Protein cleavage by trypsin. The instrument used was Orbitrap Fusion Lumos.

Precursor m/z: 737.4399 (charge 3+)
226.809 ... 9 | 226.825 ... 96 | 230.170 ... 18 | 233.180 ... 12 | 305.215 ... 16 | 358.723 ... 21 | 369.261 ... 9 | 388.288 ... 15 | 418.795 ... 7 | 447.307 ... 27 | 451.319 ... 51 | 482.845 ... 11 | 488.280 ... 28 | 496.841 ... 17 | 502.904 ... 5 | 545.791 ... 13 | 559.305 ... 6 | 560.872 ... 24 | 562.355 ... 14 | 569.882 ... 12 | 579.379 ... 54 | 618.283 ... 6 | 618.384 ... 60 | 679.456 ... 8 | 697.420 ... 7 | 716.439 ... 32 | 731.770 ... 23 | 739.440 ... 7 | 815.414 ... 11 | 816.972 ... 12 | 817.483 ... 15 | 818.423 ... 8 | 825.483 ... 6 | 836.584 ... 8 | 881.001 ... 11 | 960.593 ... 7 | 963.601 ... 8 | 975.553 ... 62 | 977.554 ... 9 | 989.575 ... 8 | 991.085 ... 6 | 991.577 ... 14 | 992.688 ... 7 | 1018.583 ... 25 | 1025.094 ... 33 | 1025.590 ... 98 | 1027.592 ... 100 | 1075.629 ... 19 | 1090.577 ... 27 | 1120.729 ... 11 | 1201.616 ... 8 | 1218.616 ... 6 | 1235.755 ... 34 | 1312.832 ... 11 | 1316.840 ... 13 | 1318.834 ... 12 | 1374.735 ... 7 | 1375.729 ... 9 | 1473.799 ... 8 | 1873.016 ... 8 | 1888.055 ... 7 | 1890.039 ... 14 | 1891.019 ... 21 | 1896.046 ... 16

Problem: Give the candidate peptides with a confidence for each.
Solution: (+304.21)-K(+304.21)VGVQN(+0.98)GTTHQK(+304.21)
Match probability: 99%

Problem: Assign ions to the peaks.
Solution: y1 451.32, y2 579.38, y3 716.44, y3++ 358.72, y4 817.48, y6 975.55, y6++ 488.28, y7 1090.58, y7++ 545.79, y10 1374.74, y11 1473.80, b1++ 369.26, b2 836.58, b2++ 418.80, b3++ 447.31, b4++ 496.84, b5 1120.73, b5++ 560.87, b6 1235.76, b6++ 618.38, b8++ 697.42, y2-NH3 562.36, y8-NH3 1201.62, p-NH3+++ 731.77, cleaved tag 305.22, y10 M+1 1375.73

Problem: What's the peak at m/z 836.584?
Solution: m/z 836.584 = b2; the first 2 residues (KV), charge 1+.